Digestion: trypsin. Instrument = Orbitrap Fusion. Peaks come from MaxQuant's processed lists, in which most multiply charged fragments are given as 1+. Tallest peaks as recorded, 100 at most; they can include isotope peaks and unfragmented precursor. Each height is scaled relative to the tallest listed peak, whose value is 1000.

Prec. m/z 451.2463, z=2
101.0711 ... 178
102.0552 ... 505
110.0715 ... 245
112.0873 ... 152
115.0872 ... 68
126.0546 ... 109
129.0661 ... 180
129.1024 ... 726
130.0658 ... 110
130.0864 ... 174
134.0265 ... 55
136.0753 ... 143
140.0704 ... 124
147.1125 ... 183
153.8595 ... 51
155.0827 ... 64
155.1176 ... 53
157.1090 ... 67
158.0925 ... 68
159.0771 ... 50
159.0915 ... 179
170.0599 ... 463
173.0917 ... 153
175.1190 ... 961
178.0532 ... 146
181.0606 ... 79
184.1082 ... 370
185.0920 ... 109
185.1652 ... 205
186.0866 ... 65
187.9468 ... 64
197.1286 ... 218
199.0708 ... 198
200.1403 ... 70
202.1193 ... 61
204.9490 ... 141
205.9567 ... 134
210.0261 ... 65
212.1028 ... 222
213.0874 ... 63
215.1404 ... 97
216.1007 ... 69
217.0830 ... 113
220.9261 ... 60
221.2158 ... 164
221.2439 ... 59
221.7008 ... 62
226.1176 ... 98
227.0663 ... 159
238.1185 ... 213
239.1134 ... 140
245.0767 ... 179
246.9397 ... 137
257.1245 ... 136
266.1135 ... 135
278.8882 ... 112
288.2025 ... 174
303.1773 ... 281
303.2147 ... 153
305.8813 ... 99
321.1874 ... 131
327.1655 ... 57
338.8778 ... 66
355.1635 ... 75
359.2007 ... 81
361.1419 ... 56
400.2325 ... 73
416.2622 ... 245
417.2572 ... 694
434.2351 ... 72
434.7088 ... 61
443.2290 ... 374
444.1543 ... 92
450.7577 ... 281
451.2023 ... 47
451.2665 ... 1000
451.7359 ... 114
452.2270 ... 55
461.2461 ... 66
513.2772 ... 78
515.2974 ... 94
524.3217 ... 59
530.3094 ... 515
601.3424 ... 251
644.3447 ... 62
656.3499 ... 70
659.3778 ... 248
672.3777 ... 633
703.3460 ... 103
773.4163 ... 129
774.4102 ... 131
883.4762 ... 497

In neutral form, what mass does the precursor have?
Neutral mass: 900.478 Da; formula: (m/z − 1.00728) × 2.

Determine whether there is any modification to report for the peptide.
None.

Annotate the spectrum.
175.1190 y(1)
303.1773 y(3)
416.2622 y(4)
530.3094 y(5)
601.3424 y(6)
672.3777 y(7)
157.1090 y(1)-H2O
158.0925 y(1)-NH3
513.2772 y(5)-NH3
212.1028 b(2)-H2O
213.0874 b(2)-NH3
355.1635 b(4)-NH3
101.0711 a(1)
202.1193 a(2)
257.1245 internal AAN
112.0873 R-NH3 immonium

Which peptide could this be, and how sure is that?
QTAANIGAR - 99%

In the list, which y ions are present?
y1, y3, y4, y5, y6 and y7.

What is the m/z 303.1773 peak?
The peak at m/z 303.1773 comes from y(3), that is, the last 3 residues (GAR), charge 1+.

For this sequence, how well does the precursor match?
The error is +0.4 ppm, given a calculated m/z of 451.2461.